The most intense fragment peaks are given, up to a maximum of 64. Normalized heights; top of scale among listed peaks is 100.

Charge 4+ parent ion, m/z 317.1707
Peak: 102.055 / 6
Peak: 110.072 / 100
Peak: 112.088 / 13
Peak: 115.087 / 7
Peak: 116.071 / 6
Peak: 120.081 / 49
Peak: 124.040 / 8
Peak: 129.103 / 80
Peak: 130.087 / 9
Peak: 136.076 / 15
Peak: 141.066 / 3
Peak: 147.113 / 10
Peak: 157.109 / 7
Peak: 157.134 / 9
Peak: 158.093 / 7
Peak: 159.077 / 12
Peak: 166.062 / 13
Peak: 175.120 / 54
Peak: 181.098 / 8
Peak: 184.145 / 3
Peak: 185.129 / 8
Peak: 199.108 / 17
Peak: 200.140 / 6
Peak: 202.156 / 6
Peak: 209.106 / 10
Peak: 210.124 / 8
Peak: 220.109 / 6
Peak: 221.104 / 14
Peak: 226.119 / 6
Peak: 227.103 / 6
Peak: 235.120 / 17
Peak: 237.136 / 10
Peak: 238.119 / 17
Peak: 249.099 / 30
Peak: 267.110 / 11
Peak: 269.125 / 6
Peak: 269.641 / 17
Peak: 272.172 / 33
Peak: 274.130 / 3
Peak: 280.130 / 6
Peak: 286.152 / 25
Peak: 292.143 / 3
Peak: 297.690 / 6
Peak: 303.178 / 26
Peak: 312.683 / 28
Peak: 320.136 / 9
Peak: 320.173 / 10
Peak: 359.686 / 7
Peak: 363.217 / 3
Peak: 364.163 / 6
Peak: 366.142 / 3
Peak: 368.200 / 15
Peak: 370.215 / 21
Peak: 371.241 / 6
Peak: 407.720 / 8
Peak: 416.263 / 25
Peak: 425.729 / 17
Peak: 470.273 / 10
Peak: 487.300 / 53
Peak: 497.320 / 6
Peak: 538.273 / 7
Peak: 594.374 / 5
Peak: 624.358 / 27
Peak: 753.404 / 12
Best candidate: DAKTPEHALQR (0.99)
PTMs: none
Formula: C53H88N18O18
Share of listed intensity explained: 55%
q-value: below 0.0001
From protein: Probable pyridoxal 5'-phosphate synthase subunit pdx-1 (pdx-1, Q9C1K6)
Observed mass: 1264.654 Da
Order taken from the database: D1-T4
Peaks accounted for:
m/z 175.12: y1
m/z 303.18: y2
m/z 416.26: y3
m/z 487.30: y4
m/z 624.36: y5
m/z 312.68: y5 2+
m/z 753.40: y6
m/z 425.73: y7 2+
m/z 157.11: y1-H2O
m/z 158.09: y1-NH3
m/z 286.15: y2-NH3
m/z 470.27: y4-NH3
m/z 368.20: y6-H2O 2+
m/z 159.08: a2
m/z 157.13: internal AL-CO
m/z 181.10: internal TP-H2O
m/z 185.13: internal AL
m/z 199.11: internal TP
m/z 200.14: internal AK
m/z 209.11: internal HA
m/z 227.10: internal PE
m/z 249.10: internal EH-H2O
m/z 267.11: internal EH
m/z 364.16: internal PEH
m/z 102.06: E immonium
m/z 110.07: H immonium
m/z 112.09: R-NH3 immonium

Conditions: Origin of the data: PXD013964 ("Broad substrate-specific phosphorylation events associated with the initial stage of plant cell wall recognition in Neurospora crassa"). The sample was obtained from Neurospora crassa. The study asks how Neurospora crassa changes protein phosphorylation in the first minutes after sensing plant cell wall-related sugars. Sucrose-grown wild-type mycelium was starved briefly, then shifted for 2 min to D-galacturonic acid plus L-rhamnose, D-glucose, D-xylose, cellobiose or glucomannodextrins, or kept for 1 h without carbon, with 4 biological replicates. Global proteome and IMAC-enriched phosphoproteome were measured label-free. Digestion protease: trypsin. The mass spectrometer used for acquisition was Q Exactive.